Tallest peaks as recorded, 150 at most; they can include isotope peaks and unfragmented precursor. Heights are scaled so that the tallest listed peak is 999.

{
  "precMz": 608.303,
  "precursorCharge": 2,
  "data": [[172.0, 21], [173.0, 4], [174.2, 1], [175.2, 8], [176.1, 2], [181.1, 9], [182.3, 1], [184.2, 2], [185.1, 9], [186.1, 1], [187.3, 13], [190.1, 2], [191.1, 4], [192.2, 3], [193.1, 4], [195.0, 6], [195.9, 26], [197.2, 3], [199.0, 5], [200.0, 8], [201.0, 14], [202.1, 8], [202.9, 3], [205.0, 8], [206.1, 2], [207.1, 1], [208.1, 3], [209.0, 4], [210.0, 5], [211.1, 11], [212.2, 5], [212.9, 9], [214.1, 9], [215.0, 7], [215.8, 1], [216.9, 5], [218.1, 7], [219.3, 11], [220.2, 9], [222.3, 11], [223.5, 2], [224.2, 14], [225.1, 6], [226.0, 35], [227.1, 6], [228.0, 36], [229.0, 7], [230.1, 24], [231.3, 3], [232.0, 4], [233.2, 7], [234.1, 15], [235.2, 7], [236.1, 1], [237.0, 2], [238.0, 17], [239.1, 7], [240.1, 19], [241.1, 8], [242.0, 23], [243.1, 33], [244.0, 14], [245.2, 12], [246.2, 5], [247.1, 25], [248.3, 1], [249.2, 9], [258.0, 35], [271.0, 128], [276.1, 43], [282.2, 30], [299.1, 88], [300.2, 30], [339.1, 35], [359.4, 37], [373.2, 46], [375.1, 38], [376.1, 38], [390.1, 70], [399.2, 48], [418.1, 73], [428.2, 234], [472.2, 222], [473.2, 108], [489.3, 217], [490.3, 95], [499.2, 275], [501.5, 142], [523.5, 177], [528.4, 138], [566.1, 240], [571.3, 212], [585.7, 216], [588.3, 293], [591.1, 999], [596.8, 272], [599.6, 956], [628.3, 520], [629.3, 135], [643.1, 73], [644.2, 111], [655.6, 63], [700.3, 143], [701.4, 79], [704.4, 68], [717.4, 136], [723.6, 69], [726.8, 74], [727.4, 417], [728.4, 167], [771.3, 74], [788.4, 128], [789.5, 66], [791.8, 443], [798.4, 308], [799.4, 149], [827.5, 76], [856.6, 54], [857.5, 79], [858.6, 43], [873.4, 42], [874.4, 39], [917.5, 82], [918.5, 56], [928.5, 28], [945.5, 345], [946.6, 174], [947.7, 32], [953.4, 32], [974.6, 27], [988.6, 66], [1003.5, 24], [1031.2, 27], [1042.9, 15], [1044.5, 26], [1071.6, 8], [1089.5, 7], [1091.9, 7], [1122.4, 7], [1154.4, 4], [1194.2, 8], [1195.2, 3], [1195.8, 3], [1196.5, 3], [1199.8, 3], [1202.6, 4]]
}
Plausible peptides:
1. GNVFAVEAENR[Label:13C(6)15N(4)], very high
Modified residues: a heavy SILAC label on R11
Share of listed intensity explained: 56%
Bonds covered: 8 of 10
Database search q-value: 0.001
Source protein: 3'-5' RNA helicase YTHDC2 (YTHDC2, Q9H6S0)
Organism: Homo sapiens
Precursor neutral mass: 1214.591 Da
Residues whose order the peaks leave open: G1-N2, N10-R11
Ions assigned:
172.0  b2
243.1  a3
271.0  b3
299.1  y2
390.1  a4
418.1  b4
428.2  y3
472.2  b5-NH3
489.3  b5
490.3  b5 13C
499.2  y4
571.3  b6-NH3
588.3  b6
599.6  p-H2O++
628.3  y5
629.3  y5 13C
700.3  b7-NH3
701.4  b7-NH3 13C
717.4  b7
727.4  y6
728.4  y6 13C
771.3  b8-NH3
788.4  b8
789.5  b8 13C
798.4  y7
799.4  y7 13C
917.5  b9
918.5  b9 13C
928.5  y8-NH3
945.5  y8
946.6  y8 13C
1003.5  a10
1044.5  y9

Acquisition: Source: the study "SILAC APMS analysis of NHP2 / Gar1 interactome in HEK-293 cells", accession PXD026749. Sample: Homo sapiens. Recorded for this sample: strain: HEK293 Flp-In T-REx; material: GFP-Trap immunoprecipitate from whole-cell extract; treatment: doxycycline induction of GFP-tagged bait; time: 3 h induction; extract: SDS-PAGE gel slices, in-gel trypsin digest; mixed silac conditions: parental control cells (light), GFP-NHP2 (medium), GFP-GAR1 (heavy). The protease used was trypsin. Instrument = LTQ Orbitrap Elite. Fragment m/z values are accurate only to about 0.5.